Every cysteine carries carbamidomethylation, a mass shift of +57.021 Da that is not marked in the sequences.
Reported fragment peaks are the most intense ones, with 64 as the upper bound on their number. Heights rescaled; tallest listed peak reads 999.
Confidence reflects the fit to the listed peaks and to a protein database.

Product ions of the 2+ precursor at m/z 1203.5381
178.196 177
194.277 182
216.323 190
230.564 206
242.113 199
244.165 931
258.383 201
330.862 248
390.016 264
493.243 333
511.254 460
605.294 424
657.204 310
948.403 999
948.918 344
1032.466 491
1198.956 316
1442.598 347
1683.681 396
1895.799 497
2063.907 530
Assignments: 242.11 b3, 244.17 y2, 493.24 b6-H2O, 511.25 b6, 605.29 y5, 948.40 y16++, 1032.47 y18++, 1442.60 y12, 1895.80 y16, 2063.91 y18
Peptide candidates:
1. SPGTPAPVQEENDCTAFMETPK, fairly high
PTMs: only the fixed ones | Chemical formula: C101H156N26O38S2 | Calculated mass: 2405.0515 Da | Backbone bonds with an ion: 6 of 21 | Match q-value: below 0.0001 | From protein: Proliferation marker protein Ki-67 (Mki67, E9PVX6) | Protein positions: 2103-2124 | Order taken from the database: S1-G3, P5-A6, P7-E10, E11-F17, M18-T20, P21-K22

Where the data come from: Biological source: Mus musculus. Sample conditions: strain: LLCsr; tumor type: lung cancer; extract: membrane-enriched fraction. Enzyme: trypsin. These are HCD spectra acquired on Q Exactive.